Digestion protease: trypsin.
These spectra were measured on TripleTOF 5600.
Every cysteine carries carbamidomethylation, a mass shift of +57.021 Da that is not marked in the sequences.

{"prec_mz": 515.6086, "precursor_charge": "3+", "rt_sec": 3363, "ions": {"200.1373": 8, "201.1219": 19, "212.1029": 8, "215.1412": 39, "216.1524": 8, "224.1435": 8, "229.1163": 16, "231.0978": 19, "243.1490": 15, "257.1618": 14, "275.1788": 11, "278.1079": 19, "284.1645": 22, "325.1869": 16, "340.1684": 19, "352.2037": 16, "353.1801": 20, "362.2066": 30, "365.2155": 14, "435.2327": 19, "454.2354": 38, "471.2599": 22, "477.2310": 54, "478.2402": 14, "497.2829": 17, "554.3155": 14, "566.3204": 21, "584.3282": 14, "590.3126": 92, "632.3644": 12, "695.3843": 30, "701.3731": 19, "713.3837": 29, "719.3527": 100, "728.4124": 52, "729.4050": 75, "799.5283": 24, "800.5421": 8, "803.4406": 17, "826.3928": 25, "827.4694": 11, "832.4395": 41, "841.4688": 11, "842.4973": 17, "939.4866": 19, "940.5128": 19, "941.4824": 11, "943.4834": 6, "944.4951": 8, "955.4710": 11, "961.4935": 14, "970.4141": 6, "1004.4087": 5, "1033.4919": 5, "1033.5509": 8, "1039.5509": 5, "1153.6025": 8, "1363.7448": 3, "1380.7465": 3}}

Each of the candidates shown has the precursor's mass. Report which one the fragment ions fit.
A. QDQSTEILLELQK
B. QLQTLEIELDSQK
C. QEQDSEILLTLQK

B, namely QLQTLEIELDSQK. Match counts for b and y ions: 0 for A, 8 for B and 0 for C.

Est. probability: 99%
Peak assignments: y(3) = 362.2066, y(4) = 477.2310, y(5) = 590.3126, y(6) = 719.3527, y(7) = 832.4395, y(8) = 961.4935, y(11)+++ = 435.2327, b(4) = 471.2599, b(6) = 713.3837, y(2)-H2O = 257.1618, y(8)-H2O = 943.4834, b(2)-H2O = 224.1435, b(3)-H2O = 352.2037, b(3)-NH3 = 353.1801, b(4)-NH3 = 454.2354, b(5)-H2O = 566.3204, b(6)-H2O = 695.3843, internal LD-CO = 201.1219, internal TL = 215.1412, internal LD = 229.1163